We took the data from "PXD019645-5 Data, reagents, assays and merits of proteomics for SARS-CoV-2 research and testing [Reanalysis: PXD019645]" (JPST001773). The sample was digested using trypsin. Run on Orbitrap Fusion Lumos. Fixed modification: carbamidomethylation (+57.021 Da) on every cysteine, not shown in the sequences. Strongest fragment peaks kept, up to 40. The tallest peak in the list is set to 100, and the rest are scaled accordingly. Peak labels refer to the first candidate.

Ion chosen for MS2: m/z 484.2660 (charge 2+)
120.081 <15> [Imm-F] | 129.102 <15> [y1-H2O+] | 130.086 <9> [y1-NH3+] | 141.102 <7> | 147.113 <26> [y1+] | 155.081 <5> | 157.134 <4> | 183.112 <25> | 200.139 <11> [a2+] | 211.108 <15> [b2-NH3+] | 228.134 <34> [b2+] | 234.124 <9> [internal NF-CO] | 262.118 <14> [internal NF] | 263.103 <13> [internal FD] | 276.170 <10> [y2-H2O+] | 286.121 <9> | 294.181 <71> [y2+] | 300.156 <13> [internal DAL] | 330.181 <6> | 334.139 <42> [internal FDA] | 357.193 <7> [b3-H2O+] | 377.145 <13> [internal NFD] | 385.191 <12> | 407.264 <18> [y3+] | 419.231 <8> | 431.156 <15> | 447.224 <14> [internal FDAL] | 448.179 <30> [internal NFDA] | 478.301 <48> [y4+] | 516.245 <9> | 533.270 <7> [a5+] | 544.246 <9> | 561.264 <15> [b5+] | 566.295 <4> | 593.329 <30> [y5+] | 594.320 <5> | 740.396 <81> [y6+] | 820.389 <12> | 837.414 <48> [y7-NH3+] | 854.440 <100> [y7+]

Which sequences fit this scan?
INFDALFK (confidence 0.99)

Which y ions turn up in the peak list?
y1, y2, y3, y4, y5, y6 and y7.

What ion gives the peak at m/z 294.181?
The peak at m/z 294.181 comes from y2+, that is, the last 2 residues (FK), charge 1+.

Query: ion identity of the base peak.
m/z 854.440 is due to y7+, that is, the last 7 residues (NFDALFK), charge 1+.

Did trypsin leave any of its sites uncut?
None were missed.